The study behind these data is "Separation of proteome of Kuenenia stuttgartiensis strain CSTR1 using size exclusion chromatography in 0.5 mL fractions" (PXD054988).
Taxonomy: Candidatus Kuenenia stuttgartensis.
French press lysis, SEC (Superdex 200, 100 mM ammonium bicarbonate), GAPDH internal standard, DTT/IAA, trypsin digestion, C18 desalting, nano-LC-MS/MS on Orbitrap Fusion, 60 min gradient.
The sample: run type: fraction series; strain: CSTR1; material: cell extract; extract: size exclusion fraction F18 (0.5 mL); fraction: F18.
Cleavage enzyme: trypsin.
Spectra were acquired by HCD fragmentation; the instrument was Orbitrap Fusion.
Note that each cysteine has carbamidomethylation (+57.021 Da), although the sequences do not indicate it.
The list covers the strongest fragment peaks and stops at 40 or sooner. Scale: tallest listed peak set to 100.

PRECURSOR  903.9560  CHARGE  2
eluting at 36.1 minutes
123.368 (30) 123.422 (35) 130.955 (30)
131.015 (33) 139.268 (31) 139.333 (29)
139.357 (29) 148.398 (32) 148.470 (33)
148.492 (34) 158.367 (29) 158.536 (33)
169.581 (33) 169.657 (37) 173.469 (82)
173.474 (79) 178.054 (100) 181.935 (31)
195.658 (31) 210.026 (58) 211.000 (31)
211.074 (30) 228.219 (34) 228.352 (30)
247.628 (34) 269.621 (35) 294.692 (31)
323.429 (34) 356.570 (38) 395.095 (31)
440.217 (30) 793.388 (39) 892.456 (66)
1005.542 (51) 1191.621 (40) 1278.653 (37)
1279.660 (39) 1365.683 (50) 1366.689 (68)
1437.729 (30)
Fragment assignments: 793.388 is y6; 892.456 is y7; 1005.542 is y8; 1191.621 is y9; 1278.653 is y10; 1279.660 is y10 isotope; 1365.683 is y11; 1366.689 is y11 isotope
Sequence: EGIAASSWIVNIFEDR (90%)
Formula: C81H123N21O26
Theoretical neutral mass: 1805.8948 Da
Precursor error: +1.5 ppm
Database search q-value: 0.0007
Organism: Kuenenia stuttgartiensis
Precursor neutral mass: 1805.897 Da